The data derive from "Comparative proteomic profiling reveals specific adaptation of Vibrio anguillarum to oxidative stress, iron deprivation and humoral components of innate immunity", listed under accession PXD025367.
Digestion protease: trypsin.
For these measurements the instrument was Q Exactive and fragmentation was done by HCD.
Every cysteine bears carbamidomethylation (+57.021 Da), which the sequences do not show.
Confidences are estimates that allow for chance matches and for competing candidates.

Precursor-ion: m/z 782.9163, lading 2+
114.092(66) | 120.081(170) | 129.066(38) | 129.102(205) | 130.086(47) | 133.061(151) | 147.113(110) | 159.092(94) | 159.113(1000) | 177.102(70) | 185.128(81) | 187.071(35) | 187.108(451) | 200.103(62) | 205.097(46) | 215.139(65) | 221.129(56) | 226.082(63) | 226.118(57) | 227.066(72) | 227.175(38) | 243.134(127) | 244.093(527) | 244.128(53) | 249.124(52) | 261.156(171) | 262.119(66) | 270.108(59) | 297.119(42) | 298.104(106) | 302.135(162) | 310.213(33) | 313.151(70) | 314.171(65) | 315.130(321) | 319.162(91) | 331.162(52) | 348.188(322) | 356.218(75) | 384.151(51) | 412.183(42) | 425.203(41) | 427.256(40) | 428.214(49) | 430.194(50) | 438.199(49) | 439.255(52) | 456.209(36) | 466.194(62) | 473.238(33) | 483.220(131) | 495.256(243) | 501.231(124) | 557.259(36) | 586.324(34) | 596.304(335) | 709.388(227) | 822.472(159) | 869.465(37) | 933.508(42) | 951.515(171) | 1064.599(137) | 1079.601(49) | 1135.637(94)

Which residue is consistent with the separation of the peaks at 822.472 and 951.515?
A difference of 129.043 is observed; it matches glutamate (E), residue mass 129.043.

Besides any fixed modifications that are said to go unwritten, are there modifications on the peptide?
The answer is no.

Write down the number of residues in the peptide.
The peptide is 14 residues long.

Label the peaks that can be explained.
y1 147.113; y2 261.156; y3 348.188; y4 495.256; y5 596.304; y6 709.388; y7 822.472; y8 951.515; y9 1064.599; y10 1135.637; b2 187.108; b3 302.135; b4 430.194; b5 501.231; y1-H2O 129.102; y1-NH3 130.086; y2-NH3 244.128; y3-NH3 331.162; y8-H2O 933.508; b4-H2O 412.183; b5-H2O 483.220; a2 159.113; a5 473.238; internal-AL 185.128; internal-QA 200.103; internal-LT 215.139; internal-TF-CO 221.129; internal-IL 227.175; internal-LE 243.134; internal-DQ 244.093; internal-TF 249.124; internal-ALE 314.171; internal-DQA 315.130; internal-LEI 356.218; internal-ALEI 427.256; internal-DQAL 428.214; F immonium 120.081

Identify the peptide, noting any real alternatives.
SVDQALEILTFSNK
Reliability: confident, 99%
Runners-up: none found

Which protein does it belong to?
Large ribosomal subunit protein uL22 (rplV, A0A191W6J7), residues 28 to 41.

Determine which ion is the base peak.
The peak at m/z 159.113 is assigned to a2, which represents the first 2 residues (SV), charge 1+, minus CO.